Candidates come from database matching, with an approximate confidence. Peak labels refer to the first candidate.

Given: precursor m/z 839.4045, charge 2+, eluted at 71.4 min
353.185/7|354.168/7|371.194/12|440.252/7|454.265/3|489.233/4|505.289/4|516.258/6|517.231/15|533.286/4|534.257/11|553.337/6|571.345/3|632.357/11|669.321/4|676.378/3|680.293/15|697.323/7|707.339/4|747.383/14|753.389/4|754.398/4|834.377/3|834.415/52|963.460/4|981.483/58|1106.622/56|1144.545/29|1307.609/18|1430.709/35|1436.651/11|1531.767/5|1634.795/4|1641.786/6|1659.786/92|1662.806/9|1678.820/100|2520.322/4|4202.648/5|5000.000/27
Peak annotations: {"353.185": "b3-18", "354.168": "b3-17", "371.194": "b3", "516.258": "y4-17", "517.231": "b4-17", "533.286": "y4", "534.257": "b4", "632.357": "y5", "669.321": "a5", "680.293": "b5-17", "697.323": "b5", "747.383": "y6", "834.415": "y7", "981.483": "y8", "1144.545": "y9", "1307.609": "y10", "1436.651": "y11"}
Proposed sequence: QIEYYFSDVNMLR (99%)
Calculated mass: 1676.7868 Da
Precursor error: +4.5 ppm
Intensity explained: 42%
Backbone bonds with an ion: 8 of 12
Neutral mass: 1676.794 Da

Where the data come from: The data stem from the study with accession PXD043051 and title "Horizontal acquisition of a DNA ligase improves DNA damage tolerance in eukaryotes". In terms of species, the sample is from Adineta vaga. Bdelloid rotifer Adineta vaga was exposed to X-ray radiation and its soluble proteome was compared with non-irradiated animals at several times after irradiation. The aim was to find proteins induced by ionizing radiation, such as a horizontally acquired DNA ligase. Conditions of this sample: material: whole animal soluble protein extract. Peptides were produced with trypsin as the protease. Instrument of acquisition: timsTOF Pro.